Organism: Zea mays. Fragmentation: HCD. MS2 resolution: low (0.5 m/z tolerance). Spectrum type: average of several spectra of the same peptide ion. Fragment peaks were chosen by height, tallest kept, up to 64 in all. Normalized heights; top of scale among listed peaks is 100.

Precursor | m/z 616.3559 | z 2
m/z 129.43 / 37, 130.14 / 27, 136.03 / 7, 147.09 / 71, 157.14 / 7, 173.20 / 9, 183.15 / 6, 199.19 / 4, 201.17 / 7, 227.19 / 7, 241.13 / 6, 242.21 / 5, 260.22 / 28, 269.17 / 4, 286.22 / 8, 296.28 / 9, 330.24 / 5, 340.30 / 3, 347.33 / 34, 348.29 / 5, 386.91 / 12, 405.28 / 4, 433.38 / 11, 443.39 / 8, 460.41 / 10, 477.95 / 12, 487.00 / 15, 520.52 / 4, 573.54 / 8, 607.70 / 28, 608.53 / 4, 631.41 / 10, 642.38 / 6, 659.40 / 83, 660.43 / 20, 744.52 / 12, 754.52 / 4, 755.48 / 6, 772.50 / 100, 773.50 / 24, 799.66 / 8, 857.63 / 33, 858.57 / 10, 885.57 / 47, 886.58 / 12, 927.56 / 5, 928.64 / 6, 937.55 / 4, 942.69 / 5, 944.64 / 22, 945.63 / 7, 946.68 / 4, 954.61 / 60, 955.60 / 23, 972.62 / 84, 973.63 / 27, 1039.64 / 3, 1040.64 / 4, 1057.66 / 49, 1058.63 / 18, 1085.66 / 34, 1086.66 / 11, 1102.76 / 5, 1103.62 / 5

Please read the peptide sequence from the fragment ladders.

Neutral precursor mass: 1230.697 Da, from m/z 616.3559 at charge 2+.

Starting from water plus a proton (19.018), the y series reads from the C-terminus:
y1 147.09: +128.07 = K/Q
y2 260.22: +113.13 = L/I
y3 347.33: +87.11 = S
y4 460.41: +113.08 = L/I
y5 573.54: +113.13 = L/I
y7 799.66: +226.12 = possibly E + P, or L/I + L/I
Mass difference, last y ion to MH+: 432.04 = unidentified residues

b series, reading in from the N-terminus, initial value a proton (1.007):
b2 286.22: +285.21 = possibly E + R, or V + W
b3 433.38: +147.16 = F
b5 659.40: +226.02 = possibly E + P, or L/I + L/I
b6 772.50: +113.10 = L/I
b7 885.57: +113.07 = L/I
b8 972.62: +87.05 = S
b9 1085.66: +113.04 = L/I
From the final b ion to the whole peptide (MH+ minus water): 128.03 = K/Q

So far the sequence reads [285.21 Da]F[226.02 Da]LLSL(K/Q), with masses in place of the unread parts. Any L could be I.

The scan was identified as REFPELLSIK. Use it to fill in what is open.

RE weighs 285.144, for the gap of 285.21.
PE weighs 226.095, for the gap of 226.02.
Calculated mass 1230.697 Da; observed 1230.697 Da.

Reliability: firm, 99%
Annotation:
- 147.09: y1+
- 260.22: y2+
- 347.33: y3+
- 460.41: y4+
- 573.54: y5+
- 799.66: y7+
- 286.22: b2+
- 433.38: b3+
- 659.40: b5+
- 772.50: b6+
- 386.91: b6++
- 885.57: b7+
- 972.62: b8+
- 487.00: b8++
- 1085.66: b9+
- 130.14: y1-NH3+
- 928.64: y8-H2O+
- 269.17: b2-NH3+
- 642.38: b5-NH3+
- 754.52: b6-H2O+
- 755.48: b6-NH3+
- 954.61: b8-H2O+
- 405.28: a3+
- 631.41: a5+
- 744.52: a6+
- 944.64: a8+
- 443.39: y4-NH3+ or b7++
- 607.70: parent-H2O++
- 660.43: b5+ isotope
- 773.50: b6+ isotope
- 886.58: b7+ isotope
- 973.63: b8+ isotope
- 1086.66: b9+ isotope